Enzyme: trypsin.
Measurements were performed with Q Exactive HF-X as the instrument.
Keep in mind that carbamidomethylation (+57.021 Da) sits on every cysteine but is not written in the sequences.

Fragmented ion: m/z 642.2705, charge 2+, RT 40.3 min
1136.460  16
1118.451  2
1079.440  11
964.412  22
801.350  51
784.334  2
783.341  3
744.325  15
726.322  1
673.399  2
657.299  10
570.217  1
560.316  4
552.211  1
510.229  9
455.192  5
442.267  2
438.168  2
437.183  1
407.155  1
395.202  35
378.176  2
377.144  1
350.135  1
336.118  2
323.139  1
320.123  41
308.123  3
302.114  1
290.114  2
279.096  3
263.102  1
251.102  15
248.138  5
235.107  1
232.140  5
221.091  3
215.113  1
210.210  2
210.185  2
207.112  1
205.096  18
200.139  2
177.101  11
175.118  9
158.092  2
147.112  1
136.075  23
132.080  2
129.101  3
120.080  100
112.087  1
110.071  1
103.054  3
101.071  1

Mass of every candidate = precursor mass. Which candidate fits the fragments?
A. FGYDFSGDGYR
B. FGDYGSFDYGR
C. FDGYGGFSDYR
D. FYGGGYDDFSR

Choice B, FGDYGSFDYGR. The number of matched b and y ions is 7 for A, 12 for B, 7 for C and 2 for D.

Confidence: very strong
Fragment matches:
* 175.118 = y1+
* 232.140 = y2+
* 395.202 = y3+
* 510.229 = y4+
* 657.299 = y5+
* 744.325 = y6+
* 801.350 = y7+
* 964.412 = y8+
* 1079.440 = y9+
* 1136.460 = y10+
* 205.096 = b2+
* 320.123 = b3+
* 158.092 = y1-NH3+
* 215.113 = y2-NH3+
* 378.176 = y3-NH3+
* 726.322 = y6-H2O+
* 783.341 = y7-H2O+
* 1118.451 = y10-H2O+
* 302.114 = b3-H2O+
* 177.101 = a2+
* 207.112 = internal SF-CO
* 221.091 = internal YG
* 235.107 = internal SF
* 251.102 = internal DY-CO
* 263.102 = internal FD
* 279.096 = internal DY
* 290.114 = internal YGS-H2O
* 308.123 = internal YGS
* 336.118 = internal GDY
* 350.135 = internal SFD
* 407.155 = internal GSFD
* 455.192 = internal YGSF
* 112.087 = immonium R-NH3
* 120.080 = immonium F
* 136.075 = immonium Y